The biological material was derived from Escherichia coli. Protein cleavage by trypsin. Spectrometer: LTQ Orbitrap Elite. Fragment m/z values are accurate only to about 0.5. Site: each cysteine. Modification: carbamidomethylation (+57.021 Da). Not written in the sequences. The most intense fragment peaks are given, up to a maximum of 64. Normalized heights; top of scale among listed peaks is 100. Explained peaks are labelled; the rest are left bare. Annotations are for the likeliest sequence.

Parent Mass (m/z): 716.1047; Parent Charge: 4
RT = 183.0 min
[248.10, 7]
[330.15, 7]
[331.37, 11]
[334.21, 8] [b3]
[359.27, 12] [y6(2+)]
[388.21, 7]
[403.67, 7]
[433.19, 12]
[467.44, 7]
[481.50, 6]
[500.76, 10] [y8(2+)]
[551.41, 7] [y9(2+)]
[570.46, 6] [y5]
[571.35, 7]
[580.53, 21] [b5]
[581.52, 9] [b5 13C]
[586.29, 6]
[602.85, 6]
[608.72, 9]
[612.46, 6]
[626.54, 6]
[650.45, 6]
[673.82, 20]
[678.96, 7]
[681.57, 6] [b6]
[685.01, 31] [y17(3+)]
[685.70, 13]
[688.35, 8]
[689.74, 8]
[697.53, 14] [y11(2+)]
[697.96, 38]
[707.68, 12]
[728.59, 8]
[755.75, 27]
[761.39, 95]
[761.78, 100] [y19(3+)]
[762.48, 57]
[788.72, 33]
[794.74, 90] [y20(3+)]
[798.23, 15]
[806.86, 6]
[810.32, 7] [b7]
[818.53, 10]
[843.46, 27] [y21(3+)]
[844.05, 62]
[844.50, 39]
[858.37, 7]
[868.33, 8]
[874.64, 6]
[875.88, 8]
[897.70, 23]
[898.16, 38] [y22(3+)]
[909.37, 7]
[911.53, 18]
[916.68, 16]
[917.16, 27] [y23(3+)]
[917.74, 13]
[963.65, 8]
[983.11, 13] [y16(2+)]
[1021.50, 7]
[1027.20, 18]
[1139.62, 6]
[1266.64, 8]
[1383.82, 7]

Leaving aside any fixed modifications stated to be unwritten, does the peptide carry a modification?
The answer is no.

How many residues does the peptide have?
It contains 24 residues.

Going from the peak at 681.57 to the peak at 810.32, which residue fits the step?
Taking the difference yields 128.75, in agreement with glutamate (E), residue mass 129.04.

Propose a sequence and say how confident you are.
LGYFVTESSEHFAEYTPWFIKPGR
Reliability: 0.99
Alternatives: n/a

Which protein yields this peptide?
Alpha-galactosidase (melA, P06720), residues 258 to 281.

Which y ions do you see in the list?
y5, y6, y8, y9, y11, y16, y17, y19, y20, y21, y22 and y23.

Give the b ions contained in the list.
b3, b5, b6 and b7.

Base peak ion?
The m/z 761.78 peak is y19(3+), meaning the last 19 residues (TESSEHFAEYTPWFIKPGR), charge 3+.